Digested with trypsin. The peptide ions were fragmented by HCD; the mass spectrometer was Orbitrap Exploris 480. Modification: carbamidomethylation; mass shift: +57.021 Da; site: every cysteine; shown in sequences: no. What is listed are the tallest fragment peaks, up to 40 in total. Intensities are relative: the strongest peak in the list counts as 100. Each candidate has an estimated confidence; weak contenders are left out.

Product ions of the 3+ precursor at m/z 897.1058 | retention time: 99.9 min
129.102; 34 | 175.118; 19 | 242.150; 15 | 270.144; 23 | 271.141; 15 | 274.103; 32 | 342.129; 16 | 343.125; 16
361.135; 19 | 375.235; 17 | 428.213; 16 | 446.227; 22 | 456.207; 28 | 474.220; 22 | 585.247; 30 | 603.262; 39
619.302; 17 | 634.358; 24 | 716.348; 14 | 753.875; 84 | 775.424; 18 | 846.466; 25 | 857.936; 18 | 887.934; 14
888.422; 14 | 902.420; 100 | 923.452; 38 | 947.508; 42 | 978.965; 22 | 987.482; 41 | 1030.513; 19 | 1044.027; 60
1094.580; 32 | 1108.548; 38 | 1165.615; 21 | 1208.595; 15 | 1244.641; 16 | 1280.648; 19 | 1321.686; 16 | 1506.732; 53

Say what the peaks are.
| m/z | ion |
|---|---|
| 175.118 | y1 |
| 375.235 | y3 |
| 619.302 | y5 |
| 902.420 | y8 |
| 1030.513 | y9 |
| 1244.641 | y11 |
| 857.936 | y16²⁺ |
| 923.452 | y17²⁺ |
| 987.482 | y18²⁺ |
| 1044.027 | y19²⁺ |
| 1108.548 | y20²⁺ |
| 1208.595 | y22²⁺ |
| 274.103 | b3 |
| 361.135 | b4 |
| 474.220 | b5 |
| 603.262 | b6 |
| 716.348 | b7 |
| 978.965 | y18-NH3²⁺ |
| 343.125 | b4-H2O |
| 456.207 | b5-H2O |
| 585.247 | b6-H2O |
| 446.227 | a5 |
| 242.150 | int. LQ |

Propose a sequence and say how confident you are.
{"TGDSLELQMENGGITLKPADEDLSR": "99%"}
Probably co-isolated: SSIPEDAFTAETLGTVR, charge 2, m/z 897.45; its peaks: y8 846.466, y10 1094.580, y11 1165.615, y12 1280.648